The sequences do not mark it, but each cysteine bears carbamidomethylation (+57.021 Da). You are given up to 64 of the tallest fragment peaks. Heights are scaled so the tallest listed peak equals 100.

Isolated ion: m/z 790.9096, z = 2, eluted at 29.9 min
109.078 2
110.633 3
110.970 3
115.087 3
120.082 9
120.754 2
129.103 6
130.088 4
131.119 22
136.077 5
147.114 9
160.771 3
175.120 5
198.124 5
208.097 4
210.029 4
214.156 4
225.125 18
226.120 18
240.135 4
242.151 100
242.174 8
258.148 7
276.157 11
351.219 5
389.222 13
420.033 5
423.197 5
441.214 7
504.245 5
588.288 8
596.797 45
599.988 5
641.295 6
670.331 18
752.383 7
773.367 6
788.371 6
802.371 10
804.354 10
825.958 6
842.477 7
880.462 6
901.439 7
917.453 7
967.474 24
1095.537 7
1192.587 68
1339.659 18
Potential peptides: {"LQFPQSQAEYIEK": 0.99}
Modified residues: none
Elemental formula: C72H109N17O23
Calculated monoisotopic mass: 1579.7882 Da
Matched intensity: 73%
Backbone bonds with an ion: 7 of 12
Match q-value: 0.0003
Identified fragments: F immonium = 120.082 | y1-18 = 129.103 | y1-17 = 130.088 | Y immonium = 136.077 | y1 = 147.114 | internal-PQ-28 = 198.124 | a2 = 214.156 | b2-17 = 225.125 | internal-PQ = 226.120 | b2 = 242.151 | y2-18 = 258.148 | y2 = 276.157 | b3 = 389.222 | internal-PQSQ = 441.214 | y10-17^2 = 588.288 | y10^2 = 596.797 | internal-PQSQAE = 641.295 | y11^2 = 670.331 | y6 = 752.383 | y8 = 967.474 | y9 = 1095.537 | y10 = 1192.587 | y11 = 1339.659

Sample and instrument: Enzyme: trypsin. Spectra were acquired on Q Exactive.